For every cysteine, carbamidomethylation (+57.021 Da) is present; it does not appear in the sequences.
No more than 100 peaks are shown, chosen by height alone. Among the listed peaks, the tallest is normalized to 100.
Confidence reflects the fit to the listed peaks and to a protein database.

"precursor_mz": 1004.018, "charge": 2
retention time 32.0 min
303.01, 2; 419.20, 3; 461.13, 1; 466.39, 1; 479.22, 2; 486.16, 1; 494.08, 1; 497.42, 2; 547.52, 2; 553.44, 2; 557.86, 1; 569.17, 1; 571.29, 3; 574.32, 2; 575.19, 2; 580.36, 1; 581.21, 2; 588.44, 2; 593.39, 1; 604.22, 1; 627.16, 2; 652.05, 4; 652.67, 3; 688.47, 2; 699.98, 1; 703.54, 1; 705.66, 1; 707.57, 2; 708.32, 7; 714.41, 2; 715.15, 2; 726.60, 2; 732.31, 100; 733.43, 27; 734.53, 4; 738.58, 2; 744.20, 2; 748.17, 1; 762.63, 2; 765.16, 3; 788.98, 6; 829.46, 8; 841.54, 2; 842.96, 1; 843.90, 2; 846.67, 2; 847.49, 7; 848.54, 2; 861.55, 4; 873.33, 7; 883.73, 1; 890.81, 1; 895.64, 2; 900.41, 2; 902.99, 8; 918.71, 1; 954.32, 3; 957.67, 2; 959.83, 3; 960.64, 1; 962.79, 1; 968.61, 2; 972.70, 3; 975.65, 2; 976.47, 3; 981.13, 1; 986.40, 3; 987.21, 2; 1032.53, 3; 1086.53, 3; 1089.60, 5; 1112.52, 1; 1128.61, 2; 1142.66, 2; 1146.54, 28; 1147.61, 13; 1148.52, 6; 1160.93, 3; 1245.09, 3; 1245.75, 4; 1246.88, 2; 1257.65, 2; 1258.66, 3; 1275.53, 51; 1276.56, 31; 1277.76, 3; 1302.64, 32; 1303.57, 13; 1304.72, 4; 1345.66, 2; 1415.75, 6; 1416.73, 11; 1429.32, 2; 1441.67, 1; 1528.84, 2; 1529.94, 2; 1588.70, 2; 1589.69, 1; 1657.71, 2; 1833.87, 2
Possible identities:
1) YVSEIIGVGGGKDPSEMLR, almost certain
Mods: none; Molecular formula: C87H143N23O29S; Bonds covered: 9 of 18; Protein match: Thimet oligopeptidase A, putative (Tb07.8P12.250, Q57U35); Species: Trypanosoma brucei; Neutral mass: 2006.021 Da; Residues whose order the peaks leave open: Y1-E4, G10-K12, P14-E16, M17-R19
Peak assignments: 732.31 -> y6, 1275.53 -> b13, 1302.64 -> y13, 1276.56 -> b13 M+1, 1146.54 -> y11, 733.43 -> y6 M+1, 1147.61 -> y11 M+1, 1303.57 -> y13 M+1, 829.46 -> y16²⁺ or y7-H2O, 847.49 -> y7, 708.32 -> y14²⁺, 1415.75 -> y14, 1089.60 -> y10, 861.55 -> b8, 1245.75 -> y12, 652.05 -> y13²⁺, 765.16 -> y15²⁺, 1258.66 -> b13-NH3, 419.20 -> y3, 1257.65 -> b13-H2O, 848.54 -> y7 M+1, 1588.70 -> b16, 1246.88 -> y12 M+1, 1589.69 -> b16 M+1

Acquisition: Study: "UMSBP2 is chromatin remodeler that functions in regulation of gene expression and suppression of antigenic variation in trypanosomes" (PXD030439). organism=Trypanosoma brucei. Protease: trypsin. For these measurements the instrument was LTQ Orbitrap and fragmentation was done by CID. Fragment masses are of low resolution, good to about 0.5 m/z.